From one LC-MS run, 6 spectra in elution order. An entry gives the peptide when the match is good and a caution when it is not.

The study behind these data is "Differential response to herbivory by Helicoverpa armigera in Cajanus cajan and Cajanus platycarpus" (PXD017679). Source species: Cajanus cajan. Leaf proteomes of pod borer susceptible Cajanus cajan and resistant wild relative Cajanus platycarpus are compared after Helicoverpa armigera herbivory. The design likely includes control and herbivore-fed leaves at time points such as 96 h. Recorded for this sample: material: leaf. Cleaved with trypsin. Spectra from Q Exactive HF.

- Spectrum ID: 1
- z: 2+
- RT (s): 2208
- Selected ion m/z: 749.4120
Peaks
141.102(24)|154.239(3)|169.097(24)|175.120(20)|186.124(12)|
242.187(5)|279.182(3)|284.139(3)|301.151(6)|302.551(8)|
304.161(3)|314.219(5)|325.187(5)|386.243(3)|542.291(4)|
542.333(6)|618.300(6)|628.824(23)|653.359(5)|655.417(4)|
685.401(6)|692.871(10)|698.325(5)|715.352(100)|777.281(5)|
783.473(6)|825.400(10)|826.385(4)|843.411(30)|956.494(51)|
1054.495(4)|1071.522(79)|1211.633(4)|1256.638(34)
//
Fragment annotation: y1+ 175.120; b2+ 242.187; int(PW) 284.139; int(K(+57.02)D) 301.151; y2+ 304.161; int(KK(+57.02)) 314.219; int(K(+57.02)DIQ) 542.291; b4+ 542.333; y4+ 618.300; y9++ 628.824; b5+ 655.417; y10++ 692.871; y5-NH3+ 698.325; y5+ 715.352; b6+ 783.473; y6-H2O+ 825.400; y6-NH3+ 826.385; y6+ 843.411; y7+ 956.494; y8-NH3+ 1054.495; y8+ 1071.522; y9+ 1256.638
Match: LKK(+57.02)DIQPWQER - 75% / something else - 25%

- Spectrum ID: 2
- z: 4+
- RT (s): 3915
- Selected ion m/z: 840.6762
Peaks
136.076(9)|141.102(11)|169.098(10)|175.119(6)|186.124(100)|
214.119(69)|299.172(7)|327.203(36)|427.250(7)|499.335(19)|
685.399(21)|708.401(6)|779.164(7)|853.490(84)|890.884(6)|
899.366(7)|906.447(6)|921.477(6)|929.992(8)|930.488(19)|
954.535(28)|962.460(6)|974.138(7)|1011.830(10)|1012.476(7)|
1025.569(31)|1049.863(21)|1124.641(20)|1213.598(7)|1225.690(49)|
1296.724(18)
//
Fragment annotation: imm. Y 136.076; int(PA-CO) 141.102; int(PA) 169.098; y1+ 175.119; y3++ 186.124; b2+ 214.119; b3+ 327.203; y8++ 427.250; y4+ 499.335; y6+ 685.399; y8+ 853.490; b16++ 906.447; y18-H2O++ 921.477; y18++ 930.488; y9+ 954.535; y27+++ 974.138; y28+++ 1011.830; y10+ 1025.569; y11+ 1124.641; y23++ 1213.598; y12+ 1225.690; y13+ 1296.724
Match: NVIIWGNHSSTQYPDVN(+0.98)HATVATPAGEKPVR - 65% / NVIIWGN(+0.98)HSSTQYPDVNHATVATPAGEKPVR - 10% / NVIIWGNHSSTQ(+0.98)YPDVNHATVATPAGEKPVR - 10% / something else - 15%
Positional isomers that this scan does not fully resolve.

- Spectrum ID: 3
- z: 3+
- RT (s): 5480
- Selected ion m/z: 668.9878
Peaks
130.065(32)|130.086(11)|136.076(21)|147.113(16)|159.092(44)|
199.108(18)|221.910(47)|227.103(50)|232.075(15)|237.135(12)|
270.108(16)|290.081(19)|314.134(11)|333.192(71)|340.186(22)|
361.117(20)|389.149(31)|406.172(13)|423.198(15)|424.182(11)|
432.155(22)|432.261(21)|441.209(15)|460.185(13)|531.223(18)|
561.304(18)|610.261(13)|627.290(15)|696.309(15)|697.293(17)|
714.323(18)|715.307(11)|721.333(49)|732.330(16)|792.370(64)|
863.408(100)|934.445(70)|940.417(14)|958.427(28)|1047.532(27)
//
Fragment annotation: y1-NH3+ 130.086; y1+ 147.113; imm. W 159.092; int(PE-CO) 199.108; int(PE) 227.103; int(AC(+57.02)) 232.075; b3-H2O+ 270.108; int(C(+57.02)E) 290.081; int(SPE) 314.134; y2+ 333.192; int(PEL) 340.186; int(AC(+57.02)E) 361.117; int(C(+57.02)EV) 389.149; y7-H2O++ 423.198; int(AAC(+57.02)E) 432.155; y3+ 432.261; b4-H2O+ 441.209; int(AC(+57.02)EV) 460.185; y4+ 561.304; b5-H2O+ 627.290; b6-H2O+ 714.323; b6-NH3+ 715.307; y5+ 721.333; b6+ 732.330; y6+ 792.370; y7+ 863.408; y8+ 934.445; b8-H2O+ 940.417; b8+ 958.427; y9+ 1047.532
Match: EASK(+43.01)WSPELAAAC(+57.02)EVWK - 80% / (+43.01)-EASKWSPELAAAC(+57.02)EVWK - 5%
Positional isomers that this scan does not fully resolve.

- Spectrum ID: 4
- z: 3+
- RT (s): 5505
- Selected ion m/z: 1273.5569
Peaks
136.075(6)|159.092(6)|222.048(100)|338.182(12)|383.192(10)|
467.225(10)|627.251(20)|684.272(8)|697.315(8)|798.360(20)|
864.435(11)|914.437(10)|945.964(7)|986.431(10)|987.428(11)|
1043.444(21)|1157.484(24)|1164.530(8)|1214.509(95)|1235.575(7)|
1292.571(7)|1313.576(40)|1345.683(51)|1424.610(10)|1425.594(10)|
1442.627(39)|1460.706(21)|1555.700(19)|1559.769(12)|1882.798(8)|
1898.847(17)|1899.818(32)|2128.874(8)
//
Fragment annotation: imm. Y 136.075; imm. W 159.092; y2+ 338.182; y3+ 467.225; int(PGGWND) 627.251; y5+ 697.315; y6+ 798.360; b8+ 914.437; y8+ 986.431; y8+ isotope 987.428; y9+ 1043.444; y10+ 1157.484; b10+ 1164.530; y11+ 1214.509; b11+ 1235.575; y12+ 1313.576; y13-H2O+ 1424.610; y13-NH3+ 1425.594; y13+ 1442.627; y14+ 1555.700
Match: ADLNDKWASYAGPGGWNDPDMLEVGNGGMTTEEYR selected as M+2 - 85% / ADLNDKWASYAGPGGWN(+0.98)DPDMLEVGNGGMTTEEYR selected as M+1 - 5%
The 1 Da shift has two readings: isotope or deamidation.

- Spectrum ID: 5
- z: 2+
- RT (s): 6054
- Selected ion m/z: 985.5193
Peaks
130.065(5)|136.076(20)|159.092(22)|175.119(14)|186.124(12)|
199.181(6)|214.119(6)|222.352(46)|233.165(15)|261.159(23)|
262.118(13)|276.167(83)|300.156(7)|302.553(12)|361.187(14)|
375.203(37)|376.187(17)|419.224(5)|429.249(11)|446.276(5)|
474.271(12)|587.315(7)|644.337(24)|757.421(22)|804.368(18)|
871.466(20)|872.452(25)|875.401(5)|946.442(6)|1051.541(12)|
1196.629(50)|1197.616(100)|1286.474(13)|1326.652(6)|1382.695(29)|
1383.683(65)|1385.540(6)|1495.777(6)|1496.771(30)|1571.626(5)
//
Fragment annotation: y1+ 175.119; int(NV-CO) 186.124; int(NV) 214.119; a2+ 233.165; b2+ 261.159; int(FN) 262.118; y2+ 276.167; int(LGE) 300.156; int(FNV) 361.187; b3+ 375.203; a4+ 446.276; b4+ 474.271; y5+ 587.315; y6+ 644.337; y7+ 757.421; y8+ 872.452; y11+ 1197.616; y12+ 1326.652; y13+ 1383.683; y14+ 1496.771
Match: IFNVLGEPIDN(+0.98)LGPVDTR - 90%

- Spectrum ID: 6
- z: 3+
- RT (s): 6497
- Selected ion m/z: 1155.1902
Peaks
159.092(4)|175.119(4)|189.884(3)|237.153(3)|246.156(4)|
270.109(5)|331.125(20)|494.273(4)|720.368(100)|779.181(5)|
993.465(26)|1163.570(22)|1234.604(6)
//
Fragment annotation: imm. W 159.092; y1+ 175.119; y2+ 246.156; int(PGD) 270.109; b3+ 331.125; y4+ 494.273; y6+ 720.368; y9+ 993.465; y11+ 1163.570; y12+ 1234.604
Match: SDQIPSYLTGEFPGDYGWDTAGLSADPETFAR - 90%